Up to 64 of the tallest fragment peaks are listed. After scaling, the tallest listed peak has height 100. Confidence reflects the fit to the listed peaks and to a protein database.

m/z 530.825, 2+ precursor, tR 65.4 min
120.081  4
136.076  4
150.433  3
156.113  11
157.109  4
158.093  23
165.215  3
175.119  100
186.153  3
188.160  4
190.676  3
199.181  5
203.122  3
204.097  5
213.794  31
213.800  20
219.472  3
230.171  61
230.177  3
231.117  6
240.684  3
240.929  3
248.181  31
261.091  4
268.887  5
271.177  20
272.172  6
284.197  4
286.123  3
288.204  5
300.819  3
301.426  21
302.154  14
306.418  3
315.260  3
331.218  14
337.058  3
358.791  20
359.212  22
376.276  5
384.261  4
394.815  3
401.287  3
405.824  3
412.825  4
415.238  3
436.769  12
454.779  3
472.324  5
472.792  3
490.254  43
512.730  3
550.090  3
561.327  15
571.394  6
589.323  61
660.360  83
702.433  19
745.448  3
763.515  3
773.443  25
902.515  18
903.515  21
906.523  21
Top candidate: [TMT6plex]-EMVALLR
How sure: very high
Matched intensity: 64% | Backbone bonds with an ion: 6 of 6 | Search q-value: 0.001 | From protein: Serine/threonine-protein kinase 32C (Stk32c, Q8QZV4) | Organism: Mus musculus | Neutral mass: 1059.635 Da
Labelled peaks:
y1-H2O: 157.109
y1-NH3: 158.093
y1: 175.119
internal MV-CO: 203.122
cleaved tag: 230.171
internal MV: 231.117
y2-NH3: 271.177
internal VAL: 284.197
y2: 288.204
internal MVA: 302.154
a1: 331.218
b1: 359.212
y3-NH3: 384.261
y3: 401.287
internal MVAL: 415.238
y4: 472.324
b2: 490.254
a3: 561.327
y5: 571.394
b3: 589.323
b4: 660.360
y6: 702.433
a5: 745.448
b5: 773.443

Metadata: The sample under study is from Mus musculus. Experimental condition: run type: fraction series; material: hippocampus; time: 12 months of age; extract: RIPA-insoluble fraction (8 M urea, 2% SDS); tmt mix: wild type and N40K transgenic; fraction: 15. The proteins had been digested by trypsin. The mass spectrometer used was Q Exactive HF, with HCD as the fragmentation method.